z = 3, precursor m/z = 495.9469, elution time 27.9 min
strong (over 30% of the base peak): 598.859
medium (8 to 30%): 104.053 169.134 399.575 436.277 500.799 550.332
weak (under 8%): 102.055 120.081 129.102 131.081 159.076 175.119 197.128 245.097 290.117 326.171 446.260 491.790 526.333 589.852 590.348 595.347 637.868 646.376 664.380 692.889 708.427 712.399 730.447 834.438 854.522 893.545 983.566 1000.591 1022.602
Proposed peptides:
* TGMPVEGGSLRLLR (toss-up)
* TGMPVEGGSLRILR (toss-up)
Explained peaks (top candidate):
  175.119 y1
  436.277 y8^2
  1000.591 y9
  500.799 y9^2
  550.332 y10^2
  598.859 y11^2
  399.575 y11^3
  664.380 y12^2
  692.889 y13^2
  159.076 b2
  290.117 b3
  854.522 y8-NH3
  983.566 y9-NH3
  491.790 y9-H2O^2
  589.852 y11-H2O^2
  590.348 y11-NH3^2
  131.081 a2
  169.134 internal PV-CO
  197.128 internal PV
  326.171 internal PVE
  102.055 imm. E
  104.053 imm. M
Probable second peptide in the scan: KGINLEGMTVEVAK (3+, m/z 496.94): y4 446.260, b5 526.333, y6 646.376, b7 712.399, y8 834.438

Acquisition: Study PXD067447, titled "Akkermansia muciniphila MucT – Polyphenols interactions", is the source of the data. Source species: Akkermansia muciniphila ATCC BAA-835. Conditions of this sample: strain: MucT (ATCC BAA-835); material: cells; medium: basal medium; treatment: vehicle control; time: 12 h. The enzyme used for digestion was trypsin. Acquired on Orbitrap Exploris 480 with HCD.